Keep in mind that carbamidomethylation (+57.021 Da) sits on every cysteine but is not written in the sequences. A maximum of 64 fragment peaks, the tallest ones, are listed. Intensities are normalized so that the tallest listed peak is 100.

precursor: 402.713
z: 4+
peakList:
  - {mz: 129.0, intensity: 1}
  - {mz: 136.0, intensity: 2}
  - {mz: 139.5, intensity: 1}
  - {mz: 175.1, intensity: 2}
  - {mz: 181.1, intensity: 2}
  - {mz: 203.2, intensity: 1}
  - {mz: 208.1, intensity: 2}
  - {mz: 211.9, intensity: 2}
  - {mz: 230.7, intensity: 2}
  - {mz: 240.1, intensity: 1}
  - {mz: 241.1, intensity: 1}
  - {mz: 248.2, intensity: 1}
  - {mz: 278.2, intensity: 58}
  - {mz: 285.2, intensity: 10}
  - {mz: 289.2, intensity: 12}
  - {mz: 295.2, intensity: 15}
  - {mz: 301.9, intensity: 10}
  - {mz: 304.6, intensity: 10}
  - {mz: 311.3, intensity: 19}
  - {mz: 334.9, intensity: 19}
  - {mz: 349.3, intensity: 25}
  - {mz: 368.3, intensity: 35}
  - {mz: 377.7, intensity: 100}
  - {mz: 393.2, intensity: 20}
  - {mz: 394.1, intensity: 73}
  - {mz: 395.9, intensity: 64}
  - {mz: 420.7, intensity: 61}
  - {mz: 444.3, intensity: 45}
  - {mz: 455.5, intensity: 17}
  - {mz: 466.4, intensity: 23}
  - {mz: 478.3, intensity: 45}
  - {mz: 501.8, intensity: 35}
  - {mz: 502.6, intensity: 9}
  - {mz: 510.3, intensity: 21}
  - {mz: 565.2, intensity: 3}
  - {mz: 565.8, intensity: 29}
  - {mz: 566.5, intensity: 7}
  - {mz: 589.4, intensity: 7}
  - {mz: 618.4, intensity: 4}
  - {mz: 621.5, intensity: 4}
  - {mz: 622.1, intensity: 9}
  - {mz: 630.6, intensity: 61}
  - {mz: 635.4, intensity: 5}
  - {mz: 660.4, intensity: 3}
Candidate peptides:
  R[Label:13C(6)]DHR[Label:13C(6)]PPCAQEAPR[Label:13C(6)] | secure, 99%
Modifications: a heavy SILAC label on R1, a heavy SILAC label on R4 and a heavy SILAC label on R13 | Molecular formula: C46[13C]18H104N26O20S | Calculated monoisotopic mass: 1606.8245 Da | Matched intensity: 51% | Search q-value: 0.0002 | Observed mass: 1606.823 Da | Order not fixed by the main ion series: R1-R4, P5-C7, A11-P12
Marked peaks: 630.6 b10^2; 420.7 b10^3; 278.2 y2 or b2; 478.3 y4; 444.3 y11^3 or b11^3; 501.8 b8^2; 565.8 b9^2; 349.3 y3; 466.4 b7^2; 311.3 b7^3; 334.9 b8^3; 289.2 b4^2; 589.4 y5-NH3; 621.5 b10-H2O^2; 660.4 y6-NH3; 181.1 y1

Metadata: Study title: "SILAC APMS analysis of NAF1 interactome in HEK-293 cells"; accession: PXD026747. The sample derives from Homo sapiens. Sample details: strain: Flp-In T-REx 293; material: cells; time: 3 h induction. The proteins were cleaved with trypsin. Instrument | LTQ Orbitrap Elite. Low-resolution MS/MS; allow 0.5 m/z on fragment masses.